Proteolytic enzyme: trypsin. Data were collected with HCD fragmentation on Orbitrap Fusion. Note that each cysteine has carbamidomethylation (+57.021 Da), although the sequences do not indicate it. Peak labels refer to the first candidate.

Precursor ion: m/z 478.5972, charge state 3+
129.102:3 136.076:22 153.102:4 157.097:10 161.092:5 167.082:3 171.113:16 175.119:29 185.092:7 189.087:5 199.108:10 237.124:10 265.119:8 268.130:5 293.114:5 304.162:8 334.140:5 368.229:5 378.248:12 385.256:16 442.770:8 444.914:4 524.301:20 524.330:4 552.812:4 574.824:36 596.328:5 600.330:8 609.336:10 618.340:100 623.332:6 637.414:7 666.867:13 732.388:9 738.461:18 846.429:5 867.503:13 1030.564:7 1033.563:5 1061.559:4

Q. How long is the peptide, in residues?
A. It contains 12 residues.

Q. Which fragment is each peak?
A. Y immonium (136.076) | int. PS-CO (157.097) | int. ST-CO (161.092) | int. PS-H2O (167.082) | a2 (171.113) | y1 (175.119) | int. PS (185.092) | int. ST (189.087) | b2 (199.108) | int. TY-CO (237.124) | int. TY (265.119) | b3-H2O (268.130) | int. YE (293.114) | y3-NH3 (368.229) | y6++ (378.248) | y3 (385.256) | y7++ (442.770) | y11+++ (444.914) | y8++ (524.301) | y4-NH3 (524.330) | y9++ (574.824) | y10-H2O++ (609.336) | y10++ (618.340) | y5-NH3 (637.414) | y11++ (666.867) | y6-NH3 (738.461) | y7-NH3 (867.503) | y8-NH3 (1030.564)

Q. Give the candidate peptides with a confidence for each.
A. TPSTYETIRPLR
Confidence: confident